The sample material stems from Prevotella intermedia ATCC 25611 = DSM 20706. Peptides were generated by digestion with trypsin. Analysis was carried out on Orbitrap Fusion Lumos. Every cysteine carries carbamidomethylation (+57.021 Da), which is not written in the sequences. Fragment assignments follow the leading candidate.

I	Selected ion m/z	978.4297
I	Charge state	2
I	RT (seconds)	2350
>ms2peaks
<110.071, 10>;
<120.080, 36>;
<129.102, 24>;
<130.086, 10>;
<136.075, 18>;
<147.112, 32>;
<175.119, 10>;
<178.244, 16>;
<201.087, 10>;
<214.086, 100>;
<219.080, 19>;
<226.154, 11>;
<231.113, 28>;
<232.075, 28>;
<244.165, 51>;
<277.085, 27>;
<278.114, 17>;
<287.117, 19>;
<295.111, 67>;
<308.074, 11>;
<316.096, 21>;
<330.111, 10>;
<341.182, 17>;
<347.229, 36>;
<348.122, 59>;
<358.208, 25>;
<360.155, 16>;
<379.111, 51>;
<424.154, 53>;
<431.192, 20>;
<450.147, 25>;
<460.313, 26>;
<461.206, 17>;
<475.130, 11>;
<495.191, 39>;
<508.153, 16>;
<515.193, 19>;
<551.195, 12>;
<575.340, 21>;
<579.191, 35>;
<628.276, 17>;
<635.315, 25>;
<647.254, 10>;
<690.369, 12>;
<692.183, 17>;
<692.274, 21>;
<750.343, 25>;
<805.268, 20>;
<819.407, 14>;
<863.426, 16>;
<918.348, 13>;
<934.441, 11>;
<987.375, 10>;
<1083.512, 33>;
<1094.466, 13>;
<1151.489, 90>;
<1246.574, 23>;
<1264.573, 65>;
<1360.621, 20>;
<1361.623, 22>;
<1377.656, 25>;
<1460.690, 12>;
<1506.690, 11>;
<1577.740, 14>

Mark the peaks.
147.112 y1; 347.229 y3; 460.313 y4; 575.340 y5; 690.369 y6; 819.407 y7; 934.441 y8; 1094.466 y9; 1151.489 y10; 1264.573 y11; 1377.656 y12; 1506.690 y13; 1577.740 y14; 232.075 b2; 379.111 b3; 450.147 b4; 579.191 b5; 692.274 b6; 129.102 y1-H2O; 130.086 y1-NH3; 1360.621 y12-NH3; 515.193 b5-CH4SO; 628.276 b6-CH4SO; 551.195 a5; 330.111 int M(+15.99)AE-H2O; 348.122 int M(+15.99)AE; 461.206 int M(+15.99)AEI; 475.130 int DEDD; 508.153 int CM(+15.99)AE; 1361.623 y12-NH3 13C

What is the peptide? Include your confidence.
ACM(+15.99)AEIIGCDEDDISIK
Conf.: highly likely
Probably mixed in: FM(+15.99)EAVNYGYIDNYNPK (2+, m/z 977.44): 244.165 y2; 295.111 b2; 358.208 y3; 424.154 b3; 495.191 b4; 635.315 y5; 750.343 y6; 863.426 y7; 1083.512 y9; 1246.574 y10